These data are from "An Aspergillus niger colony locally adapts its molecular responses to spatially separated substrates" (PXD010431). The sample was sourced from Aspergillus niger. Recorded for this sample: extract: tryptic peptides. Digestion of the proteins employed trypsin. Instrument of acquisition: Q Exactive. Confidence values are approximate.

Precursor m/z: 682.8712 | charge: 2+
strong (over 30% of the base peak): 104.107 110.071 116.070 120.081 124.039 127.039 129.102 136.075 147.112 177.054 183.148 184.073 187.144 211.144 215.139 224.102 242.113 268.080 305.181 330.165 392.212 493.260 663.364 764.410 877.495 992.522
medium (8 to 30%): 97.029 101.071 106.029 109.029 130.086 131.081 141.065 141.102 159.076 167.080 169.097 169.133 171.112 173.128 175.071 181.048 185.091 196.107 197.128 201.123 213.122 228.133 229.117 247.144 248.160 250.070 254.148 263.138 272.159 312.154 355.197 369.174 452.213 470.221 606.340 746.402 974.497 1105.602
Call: GTTLDLTGLTSGTK (0.99)
Molecular formula: C57H101N15O23
Calculated mass: 1363.7195 Da
Bond coverage: 12 of 13
Annotated peaks:
242.113  b3-H2O
764.410  y8
129.102  y1-H2O
493.260  y5
663.364  y7
392.212  y4
992.522  y10
305.181  y3
877.495  y9
330.165  int(TLD)
147.112  y1
159.076  b2
470.221  b5-H2O
130.086  y1-NH3
141.065  b2-H2O
312.154  int(TLD-H2O)
272.159  int(LTG)
131.081  a2
254.148  int(LTG-H2O)
248.160  y2
606.340  y6
355.197  b4-H2O
746.402  y8-H2O
1105.602  y11